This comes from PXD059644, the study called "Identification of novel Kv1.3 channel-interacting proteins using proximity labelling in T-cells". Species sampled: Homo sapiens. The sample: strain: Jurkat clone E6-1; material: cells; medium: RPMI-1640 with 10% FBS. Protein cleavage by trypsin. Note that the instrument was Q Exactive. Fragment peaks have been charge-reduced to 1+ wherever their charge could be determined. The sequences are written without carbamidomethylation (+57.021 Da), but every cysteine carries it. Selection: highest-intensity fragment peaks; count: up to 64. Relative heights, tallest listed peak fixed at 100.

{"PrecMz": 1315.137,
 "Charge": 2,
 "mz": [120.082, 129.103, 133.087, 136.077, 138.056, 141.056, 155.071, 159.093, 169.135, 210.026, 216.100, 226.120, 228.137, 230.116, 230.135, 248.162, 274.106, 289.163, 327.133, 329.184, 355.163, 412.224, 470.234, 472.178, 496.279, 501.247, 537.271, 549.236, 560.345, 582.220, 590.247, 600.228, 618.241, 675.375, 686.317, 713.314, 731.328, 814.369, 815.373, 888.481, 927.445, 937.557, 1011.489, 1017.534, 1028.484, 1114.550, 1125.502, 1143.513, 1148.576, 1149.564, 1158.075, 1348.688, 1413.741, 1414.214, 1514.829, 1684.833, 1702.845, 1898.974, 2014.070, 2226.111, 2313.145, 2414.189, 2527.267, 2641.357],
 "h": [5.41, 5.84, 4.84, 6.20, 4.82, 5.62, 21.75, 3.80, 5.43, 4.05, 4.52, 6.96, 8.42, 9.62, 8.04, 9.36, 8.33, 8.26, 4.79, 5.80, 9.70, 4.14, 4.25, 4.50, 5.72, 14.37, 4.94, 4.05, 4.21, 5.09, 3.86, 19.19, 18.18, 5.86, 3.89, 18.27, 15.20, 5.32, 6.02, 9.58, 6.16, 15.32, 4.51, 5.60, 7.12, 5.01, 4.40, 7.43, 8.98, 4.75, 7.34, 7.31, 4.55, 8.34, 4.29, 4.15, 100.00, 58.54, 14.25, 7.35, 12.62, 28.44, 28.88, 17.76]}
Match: TGDESGALPVPQESIMENVDQAITK (probable, 90%)
Intensity explained: 49%
Source protein: AP-4 complex subunit epsilon-1 (AP4E1, Q9UPM8)
Species: Homo sapiens
Fragment matches:
- y1-H2O+, 129.103
- int(SGA), 216.100
- int(PQ), 226.120
- y2+, 248.162
- b3+, 274.106
- int(SGAL), 329.184
- int(PQE), 355.163
- y5+, 560.345
- a7+, 590.247
- b7-H2O+, 600.228
- b7+, 618.241
- y6+, 675.375
- b8-H2O+, 713.314
- b8+, 731.328
- y8+, 888.481
- b10+, 927.445
- y9+, 1017.534
- y10+, 1148.576
- y12+, 1348.688
- y15-H2O+, 1684.833
- y15+, 1702.845
- y17+, 1898.974